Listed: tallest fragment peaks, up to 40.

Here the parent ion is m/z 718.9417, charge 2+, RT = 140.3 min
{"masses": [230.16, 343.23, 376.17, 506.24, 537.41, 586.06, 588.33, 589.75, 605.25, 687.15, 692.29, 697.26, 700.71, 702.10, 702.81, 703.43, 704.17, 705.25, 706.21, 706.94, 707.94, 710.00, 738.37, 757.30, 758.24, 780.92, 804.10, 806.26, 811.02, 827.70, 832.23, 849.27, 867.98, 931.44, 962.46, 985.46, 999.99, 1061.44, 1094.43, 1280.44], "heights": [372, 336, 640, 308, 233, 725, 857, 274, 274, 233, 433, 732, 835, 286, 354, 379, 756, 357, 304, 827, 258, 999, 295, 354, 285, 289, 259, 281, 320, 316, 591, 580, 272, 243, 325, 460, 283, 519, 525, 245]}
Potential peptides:
1. (tmt)-LYVEDLVK(tmt) (confidence 0.99)
PTMs: a TMT 6/10/11-plex tag on the N-terminus and a TMT 6/10/11-plex tag on K8
Molecular formula: C62[13C]8H115N11[15N]2O18
Bonds covered: 7 of 7
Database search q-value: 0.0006
Observed mass: 1435.869 Da
Fragment ions: 376.17 -> y1+ | 588.33 -> y3+ | 703.43 -> y4+ | 832.23 -> y5+ | 931.44 -> y6+ | 1094.43 -> y7+ | 343.23 -> b1+ | 506.24 -> b2+ | 605.25 -> b3+ | 849.27 -> b5+ | 962.46 -> b6+ | 1061.44 -> b7+ | 710.00 -> prec-H2O++

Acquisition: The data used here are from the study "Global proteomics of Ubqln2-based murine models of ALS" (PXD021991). The study covers Homo sapiens and Mus musculus. Experimental condition: material: hippocampus; tmt channels: Ubqln2 knockout and wild type littermates mixed; method: TMT10-plex SPS-MS3, Orbitrap Fusion; fraction: 11. Enzyme used for proteolysis: trypsin. Fragmentation = CID. MS2 resolution: low (0.5 m/z tolerance).